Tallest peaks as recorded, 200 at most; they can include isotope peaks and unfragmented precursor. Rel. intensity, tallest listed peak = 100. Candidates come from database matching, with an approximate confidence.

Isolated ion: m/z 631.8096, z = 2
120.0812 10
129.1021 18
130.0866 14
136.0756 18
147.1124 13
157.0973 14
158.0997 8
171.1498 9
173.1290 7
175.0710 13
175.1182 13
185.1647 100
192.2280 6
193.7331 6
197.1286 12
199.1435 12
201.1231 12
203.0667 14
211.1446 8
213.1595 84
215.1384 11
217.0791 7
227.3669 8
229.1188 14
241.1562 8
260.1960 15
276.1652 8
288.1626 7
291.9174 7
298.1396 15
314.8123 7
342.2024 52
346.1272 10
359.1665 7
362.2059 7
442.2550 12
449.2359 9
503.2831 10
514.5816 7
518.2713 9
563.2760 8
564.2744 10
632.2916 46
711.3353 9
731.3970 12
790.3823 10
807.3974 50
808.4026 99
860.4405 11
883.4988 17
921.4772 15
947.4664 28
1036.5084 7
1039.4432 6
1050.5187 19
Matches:
* DSLSEEVQDLK, probability 99%
Modifications: none | Theoretical neutral mass: 1261.6038 Da | Matched intensity: 17% | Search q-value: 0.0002 | From protein: Golgin subfamily B member 1 (GOLGB1, Q14789) | Species: Homo sapiens
Peaks accounted for:
  947.4664 y8
  129.1021 y1-H2O
  260.1960 y2
  298.1396 b3-H2O
  203.0667 b2
  130.0866 y1-NH3
  175.0710 a2
  147.1124 y1
  731.3970 y6
  860.4405 y7
  503.2831 y4

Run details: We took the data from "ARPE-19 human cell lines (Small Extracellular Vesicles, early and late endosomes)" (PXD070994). The sample is from Homo sapiens. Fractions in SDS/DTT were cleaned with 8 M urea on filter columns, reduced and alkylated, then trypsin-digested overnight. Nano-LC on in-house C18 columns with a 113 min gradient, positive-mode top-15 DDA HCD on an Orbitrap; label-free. Sample details: strain: ARPE-19; material: late endosomes; genotype: wild type. Cleavage enzyme: trypsin. Acquired on Q Exactive HF.